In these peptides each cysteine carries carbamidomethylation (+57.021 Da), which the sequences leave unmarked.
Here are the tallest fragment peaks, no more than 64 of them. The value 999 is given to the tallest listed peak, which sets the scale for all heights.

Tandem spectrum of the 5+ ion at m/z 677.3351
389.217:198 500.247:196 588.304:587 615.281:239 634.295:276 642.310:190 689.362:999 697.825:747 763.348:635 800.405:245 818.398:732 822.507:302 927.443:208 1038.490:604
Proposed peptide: KLSNNSHQEPMQMVSAANKEGAVLETAQNQK 0.90
Chemical formula: C139H232N44O50S2
Calculated monoisotopic mass: 3381.6405 Da
Precursor error: -0.4 ppm
Explained intensity: 84%
Protein's organism: Streptococcus mutans
Peak identities:
389.217 198 y3
500.247 196 y4-NH3
588.304 587 y5
615.281 239 n/a
634.295 276 n/a
642.310 190 n/a
689.362 999 y6
697.825 747 b12^2
763.348 635 b13^2
800.405 245 y7-H2O
818.398 732 y7
822.507 302 n/a
927.443 208 b17^2
1038.490 604 b9

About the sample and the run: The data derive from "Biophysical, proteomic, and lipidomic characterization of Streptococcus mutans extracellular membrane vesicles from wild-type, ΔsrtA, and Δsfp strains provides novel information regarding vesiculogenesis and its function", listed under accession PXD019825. Organism(s): Streptococcus mutans serotype C. Sample conditions: material: cytoplasmic membrane; medium: Terleckyj defined medium; genotype: srtA deletion. The peptides result from digestion with trypsin. The measurements were made on Q Exactive HF.